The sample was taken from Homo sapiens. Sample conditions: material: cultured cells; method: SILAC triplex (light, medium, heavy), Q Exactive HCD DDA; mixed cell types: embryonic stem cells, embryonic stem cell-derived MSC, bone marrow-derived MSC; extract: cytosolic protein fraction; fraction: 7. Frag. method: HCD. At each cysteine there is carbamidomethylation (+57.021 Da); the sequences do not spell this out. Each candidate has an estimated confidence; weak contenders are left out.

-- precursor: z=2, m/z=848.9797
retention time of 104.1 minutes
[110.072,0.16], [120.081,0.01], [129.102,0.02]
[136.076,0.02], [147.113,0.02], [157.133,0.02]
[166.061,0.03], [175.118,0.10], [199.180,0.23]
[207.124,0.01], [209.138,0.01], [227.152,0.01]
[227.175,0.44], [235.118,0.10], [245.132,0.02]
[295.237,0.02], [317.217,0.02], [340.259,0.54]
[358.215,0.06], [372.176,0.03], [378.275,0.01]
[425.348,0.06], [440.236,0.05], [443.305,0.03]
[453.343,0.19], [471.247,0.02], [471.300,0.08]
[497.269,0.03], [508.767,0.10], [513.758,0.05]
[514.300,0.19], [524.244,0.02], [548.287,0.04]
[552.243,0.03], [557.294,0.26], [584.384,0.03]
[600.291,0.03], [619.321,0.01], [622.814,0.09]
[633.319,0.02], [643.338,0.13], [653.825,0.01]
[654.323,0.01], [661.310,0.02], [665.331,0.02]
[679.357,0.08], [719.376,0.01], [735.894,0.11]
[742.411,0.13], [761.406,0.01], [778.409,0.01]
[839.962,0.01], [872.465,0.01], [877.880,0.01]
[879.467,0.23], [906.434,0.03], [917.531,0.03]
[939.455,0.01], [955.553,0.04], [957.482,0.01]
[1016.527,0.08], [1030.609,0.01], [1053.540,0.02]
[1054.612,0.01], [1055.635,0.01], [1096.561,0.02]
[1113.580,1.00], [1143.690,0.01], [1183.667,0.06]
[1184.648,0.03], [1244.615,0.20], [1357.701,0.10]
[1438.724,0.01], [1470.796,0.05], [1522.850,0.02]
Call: LIILMPHHVEPLER 99%
PTMs: none | Elemental formula: C78H129N21O19S | Matched intensity: 88%
Peak assignments:
175.118,y1
514.300,y4
643.338,y5
742.411,y6
879.467,y7
440.236,y7(2+)
1016.527,y8
508.767,y8(2+)
1113.580,y9
557.294,y9(2+)
1244.615,y10
622.814,y10(2+)
1357.701,y11
679.357,y11(2+)
1470.796,y12
735.894,y12(2+)
227.175,b2
340.259,b3
453.343,b4
584.384,b5
955.553,b8
1054.612,b9
1183.667,b10
1522.850,b13
497.269,y4-NH3
1096.561,y9-NH3
548.287,y9-H2O(2+)
199.180,a2
425.348,a4
207.124,internal-PH-CO
235.118,internal-PH
245.132,internal-LM
358.215,internal-ILM
372.176,internal-PHH
471.247,internal-PHHV
471.300,internal-IILM
600.291,internal-PHHVE
110.072,imm H